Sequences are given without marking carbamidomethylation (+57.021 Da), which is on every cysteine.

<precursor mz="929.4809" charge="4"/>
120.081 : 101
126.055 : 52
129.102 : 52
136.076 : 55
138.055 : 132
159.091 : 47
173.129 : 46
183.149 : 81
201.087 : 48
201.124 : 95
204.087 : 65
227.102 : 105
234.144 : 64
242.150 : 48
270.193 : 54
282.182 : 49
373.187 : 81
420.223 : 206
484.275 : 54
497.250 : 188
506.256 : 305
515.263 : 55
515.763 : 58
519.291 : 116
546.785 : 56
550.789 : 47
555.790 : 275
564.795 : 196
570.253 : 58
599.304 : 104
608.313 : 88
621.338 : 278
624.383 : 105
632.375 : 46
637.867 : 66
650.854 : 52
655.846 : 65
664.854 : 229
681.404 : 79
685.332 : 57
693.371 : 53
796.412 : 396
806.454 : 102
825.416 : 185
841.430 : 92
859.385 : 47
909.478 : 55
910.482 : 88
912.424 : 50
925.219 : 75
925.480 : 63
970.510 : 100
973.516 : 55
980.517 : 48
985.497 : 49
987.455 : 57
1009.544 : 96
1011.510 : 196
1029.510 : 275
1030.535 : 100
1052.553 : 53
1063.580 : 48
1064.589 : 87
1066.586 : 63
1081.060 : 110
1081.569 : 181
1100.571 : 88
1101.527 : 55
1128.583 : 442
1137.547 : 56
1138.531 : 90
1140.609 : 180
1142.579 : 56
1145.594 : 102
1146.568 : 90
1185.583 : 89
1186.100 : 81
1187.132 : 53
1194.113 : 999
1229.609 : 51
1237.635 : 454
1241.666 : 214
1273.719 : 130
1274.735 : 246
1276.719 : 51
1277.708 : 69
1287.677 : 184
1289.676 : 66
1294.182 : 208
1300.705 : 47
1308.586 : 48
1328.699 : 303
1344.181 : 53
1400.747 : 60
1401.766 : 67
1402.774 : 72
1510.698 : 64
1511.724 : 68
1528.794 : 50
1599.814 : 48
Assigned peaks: 1194.11 y22²⁺; 1237.64 y23²⁺; 1128.58 b11; 796.41 y22³⁺; 506.26 b10-H2O²⁺; 1328.70 b13; 621.34 b12²⁺; 555.79 b11-H2O²⁺; 1029.51 b10; 664.85 b13²⁺; 1241.67 b12; 1294.18 y24²⁺; 420.22 y3; 1011.51 b10-H2O; 564.80 b11²⁺; 825.42 y23³⁺; 1287.68 y11; 1081.57 y20²⁺ iso1; 1140.61 y10; 519.29 y4; 1081.06 y20²⁺; 227.10 int PE; 624.38 b6; 1145.59 y21²⁺; 120.08 imm F; 970.51 y8; 201.12 int TV; 841.43 b8; 1185.58 y22-NH3²⁺; 373.19 int VWS; 681.40 b7; 925.22 precursor-NH3⁴⁺; 655.85 b13-H2O²⁺; 234.14 y2; 1066.59 y9-NH3; 1400.75 y12; 515.76 b10²⁺ iso1; 570.25 int PEGSAQ; 909.48 y16²⁺; 973.52 y17²⁺; 515.26 b10²⁺; 270.19 b2; 1052.55 y19²⁺; 129.10 y1-H2O; 242.15 int QI; 1300.71 a13; 159.09 imm W; 173.13 int TV-CO; 632.38 y5
Candidate: RLPSGLGCSTVLSPEGSAQFAAQIFGLSNHLVWSK
Certainty: secure, 99%
Close rivals: none
PTMs: only the fixed ones; Molecular formula: C166H260N46O49S; Share of listed intensity explained: 68%; Cleavages seen: 21 of 34; Protein's organism: Homo sapiens; Order not fixed by the main ion series: R1-L2, P3-L6, S9-T10, S17-A18, F20-Q23, G26-L27, S28-H30, S34-K35

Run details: Taxonomy: Homo sapiens. Recorded for this sample: strain: Jurkat; extract: K-GG peptide immunoprecipitation; method: SILAC triple labelling (light/medium/heavy), basic reversed-phase fractionation; fraction: basic reversed-phase fraction 7. The fragmentation method was HCD.